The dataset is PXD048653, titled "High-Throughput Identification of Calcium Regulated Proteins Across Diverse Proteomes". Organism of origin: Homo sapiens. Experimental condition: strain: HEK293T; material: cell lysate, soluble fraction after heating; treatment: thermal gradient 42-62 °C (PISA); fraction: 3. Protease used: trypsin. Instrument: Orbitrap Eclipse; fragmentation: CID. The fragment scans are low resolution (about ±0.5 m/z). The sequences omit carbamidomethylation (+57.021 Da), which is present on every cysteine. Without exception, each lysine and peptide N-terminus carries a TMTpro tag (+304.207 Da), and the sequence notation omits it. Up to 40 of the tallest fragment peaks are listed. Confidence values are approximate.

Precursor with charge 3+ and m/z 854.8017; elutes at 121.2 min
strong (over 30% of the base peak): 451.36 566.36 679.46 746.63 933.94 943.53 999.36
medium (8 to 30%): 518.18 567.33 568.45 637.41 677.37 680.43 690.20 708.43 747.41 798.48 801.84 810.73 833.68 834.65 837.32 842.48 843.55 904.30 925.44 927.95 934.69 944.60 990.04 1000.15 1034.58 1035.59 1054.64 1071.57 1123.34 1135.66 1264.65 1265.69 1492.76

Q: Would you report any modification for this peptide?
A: No, there is none to report.

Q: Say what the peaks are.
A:
- y1 +K, 451.36
- y2 +D, 566.36
- y3 +I, 679.46
- y4 +Y, 842.48
- y5 +T, 943.53
- y6 +Q, 1071.57
- b4, 677.37
- b8, 1034.58
- b9 +T, 1135.66
- b10 +E, 1264.65
- b11++ +N, 690.20
- b12++ +L, 746.63
- b13++ +Q, 810.73
- b16++ +TYI, 999.36
- y5-H2O, 925.44
- y6-NH3, 1054.64
- b16-H2O++, 990.04
- y2 isotope, 567.33
- y3 isotope, 680.43
- y5 isotope, 944.60

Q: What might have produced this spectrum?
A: TGLTSGNVTENLQTYIDK (confident)

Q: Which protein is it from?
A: ATPase PAAT (PAAT, Q9H8K7), residues 261 to 278.

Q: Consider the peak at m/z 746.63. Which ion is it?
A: m/z 746.63 is due to b12++, that is, the first 12 residues (TGLTSGNVTENL), charge 2+.

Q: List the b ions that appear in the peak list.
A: b4, b8, b9, b10, b11, b12, b13 and b16.

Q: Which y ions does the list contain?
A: y1, y2, y3, y4, y5 and y6.